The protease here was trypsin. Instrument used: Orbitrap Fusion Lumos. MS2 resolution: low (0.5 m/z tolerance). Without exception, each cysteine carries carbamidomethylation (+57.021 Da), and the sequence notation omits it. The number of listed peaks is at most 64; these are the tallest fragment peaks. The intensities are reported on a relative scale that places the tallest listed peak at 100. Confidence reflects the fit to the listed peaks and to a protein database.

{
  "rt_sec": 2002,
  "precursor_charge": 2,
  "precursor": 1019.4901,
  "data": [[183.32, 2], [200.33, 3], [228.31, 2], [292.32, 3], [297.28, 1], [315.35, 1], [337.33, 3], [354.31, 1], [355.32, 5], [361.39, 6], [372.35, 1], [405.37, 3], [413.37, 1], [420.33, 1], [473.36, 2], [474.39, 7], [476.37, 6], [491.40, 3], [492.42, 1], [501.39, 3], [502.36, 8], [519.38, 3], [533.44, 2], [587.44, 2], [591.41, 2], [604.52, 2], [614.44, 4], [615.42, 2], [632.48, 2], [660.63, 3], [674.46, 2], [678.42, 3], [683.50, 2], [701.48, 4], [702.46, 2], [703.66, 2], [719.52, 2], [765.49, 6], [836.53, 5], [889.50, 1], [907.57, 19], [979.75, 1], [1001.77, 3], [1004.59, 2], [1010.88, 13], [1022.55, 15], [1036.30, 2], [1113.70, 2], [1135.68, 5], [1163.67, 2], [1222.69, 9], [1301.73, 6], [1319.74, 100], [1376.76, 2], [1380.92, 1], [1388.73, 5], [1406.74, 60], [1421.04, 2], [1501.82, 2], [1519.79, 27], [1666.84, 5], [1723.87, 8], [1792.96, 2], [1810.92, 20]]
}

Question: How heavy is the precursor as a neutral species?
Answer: 2036.966 Da, calculated as (m/z − 1.00728) × 2.

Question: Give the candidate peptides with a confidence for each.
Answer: QVSGFLSPSIDAASSDDSVR
Chance of being right: 0.99

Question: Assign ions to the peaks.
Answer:
361.39 → y3+
476.37 → y4+
591.41 → y5+
678.42 → y6+
765.49 → y7+
836.53 → y8+
907.57 → y9+
1022.55 → y10+
1135.68 → y11+
1222.69 → y12+
1319.74 → y13+
660.63 → y13++
1406.74 → y14+
1519.79 → y15+
1666.84 → y16+
1723.87 → y17+
1810.92 → y18+
228.31 → b2+
372.35 → b4+
519.38 → b5+
632.48 → b6+
719.52 → b7+
1004.59 → y10-H2O+
1301.73 → y13-H2O+
1388.73 → y14-H2O+
1501.82 → y15-H2O+
1792.96 → y18-H2O+
297.28 → b3-H2O+
354.31 → b4-H2O+
355.32 → b4-NH3+
501.39 → b5-H2O+
502.36 → b5-NH3+
614.44 → b6-H2O+
701.48 → b7-H2O+
1113.70 → b11-H2O+
200.33 → a2+
491.40 → a5+
1010.88 → p-H2O++

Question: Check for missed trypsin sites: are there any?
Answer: None present.

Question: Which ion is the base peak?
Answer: What appears at m/z 1319.74 is y13+, namely the last 13 residues (PSIDAASSDDSVR), charge 1+.

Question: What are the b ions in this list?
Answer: b2, b4, b5, b6 and b7.

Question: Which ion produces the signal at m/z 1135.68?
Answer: At m/z 1135.68 the ion is y11+, which denotes the last 11 residues (IDAASSDDSVR), charge 1+.